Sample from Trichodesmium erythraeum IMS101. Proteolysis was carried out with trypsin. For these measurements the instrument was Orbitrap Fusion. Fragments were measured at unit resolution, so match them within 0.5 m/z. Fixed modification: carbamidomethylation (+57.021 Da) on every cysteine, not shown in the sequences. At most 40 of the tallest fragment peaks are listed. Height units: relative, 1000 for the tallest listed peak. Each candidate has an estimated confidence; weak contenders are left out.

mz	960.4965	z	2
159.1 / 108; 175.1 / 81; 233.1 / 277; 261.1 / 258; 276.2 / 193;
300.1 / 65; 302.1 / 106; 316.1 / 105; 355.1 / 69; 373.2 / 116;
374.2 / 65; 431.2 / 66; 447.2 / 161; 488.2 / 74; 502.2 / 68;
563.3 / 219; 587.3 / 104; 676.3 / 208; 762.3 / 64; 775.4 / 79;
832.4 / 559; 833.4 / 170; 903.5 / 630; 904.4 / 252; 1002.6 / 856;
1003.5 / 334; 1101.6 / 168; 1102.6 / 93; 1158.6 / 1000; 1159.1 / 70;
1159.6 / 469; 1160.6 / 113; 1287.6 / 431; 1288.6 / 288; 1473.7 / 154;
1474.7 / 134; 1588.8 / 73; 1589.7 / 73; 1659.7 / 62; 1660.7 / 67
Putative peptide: FLADWEGVVAGVIGTETR
Posterior probability: 0.99
PTMs: none
Precursor mass error: -0.2 ppm
From protein: Beta-ketoacyl synthase (Tery_3819, Q10Y11)
Protein positions: 2419-2436
Taxon: Trichodesmium erythraeum
Neutral mass: 1918.978 Da
Residues whose order the peaks leave open: F1-L2, G14-E16
Matched peaks:
imm W 159.1
y1 175.1
a2 233.1
b2 261.1
y2 276.2
b4 447.2
y4-H2O 488.2
y10²⁺ 502.2
y5 563.3
y6 676.3
b6 762.3
y7 775.4
y8 832.4
y8 13C 833.4
y9 903.5
y9 13C 904.4
y10 1002.6
y10 13C 1003.5
y11 1101.6
y11 13C 1102.6
y12 1158.6
y13 1287.6
y13 13C 1288.6
y14 1473.7
y14 13C 1474.7
y15 1588.8
y15 13C 1589.7
y16 1659.7
y16 13C 1660.7